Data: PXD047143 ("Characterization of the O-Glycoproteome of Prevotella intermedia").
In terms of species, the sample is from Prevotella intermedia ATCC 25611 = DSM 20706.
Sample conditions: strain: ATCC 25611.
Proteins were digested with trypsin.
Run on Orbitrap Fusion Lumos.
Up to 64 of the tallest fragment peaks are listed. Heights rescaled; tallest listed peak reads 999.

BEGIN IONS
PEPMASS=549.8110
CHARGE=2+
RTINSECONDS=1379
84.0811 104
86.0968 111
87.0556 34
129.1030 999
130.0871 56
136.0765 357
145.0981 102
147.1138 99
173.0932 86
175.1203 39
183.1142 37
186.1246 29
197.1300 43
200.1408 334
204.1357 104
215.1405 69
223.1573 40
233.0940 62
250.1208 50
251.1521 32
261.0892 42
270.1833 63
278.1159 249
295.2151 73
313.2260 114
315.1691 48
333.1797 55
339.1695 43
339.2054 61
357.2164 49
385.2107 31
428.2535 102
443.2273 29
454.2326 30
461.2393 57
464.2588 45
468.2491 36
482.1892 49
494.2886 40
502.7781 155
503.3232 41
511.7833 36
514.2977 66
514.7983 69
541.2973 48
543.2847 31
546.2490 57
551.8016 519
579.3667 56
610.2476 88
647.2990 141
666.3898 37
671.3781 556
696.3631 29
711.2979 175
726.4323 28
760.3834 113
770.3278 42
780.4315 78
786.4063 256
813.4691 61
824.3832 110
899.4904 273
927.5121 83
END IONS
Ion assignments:
- 84.0811: immonium K-NH3
- 86.0968: immonium L/I
- 129.1030: y1-H2O
- 130.0871: y1-NH3
- 147.1138: y1
- 183.1142: b2-NH3
- 186.1246: y2-H2O
- 200.1408: b2
- 204.1357: y2
- 295.2151: b3-H2O
- 313.2260: b3
- 315.1691: y3-H2O
- 333.1797: y3
- 339.2054: PLQ internal
- 357.2164: KID internal
- 428.2535: b4
- 443.2273: y4-H2O
- 454.2326: DPLQ internal
- 461.2393: y4
- 468.2491: b9-NH3++
- 514.2977: y9++
- 514.7983: y9++ 13C
- 541.2973: prec-NH3++
- 671.3781: y6
- 786.4063: y7
- 899.4904: y8
Likeliest peptide: AKIDPLQEGK (99%)
Modifications: none | Formula: C48H83N13O16 | Error: -0.6 ppm | Bond coverage: 8 of 9 | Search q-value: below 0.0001 | Neutral mass: 1097.607 Da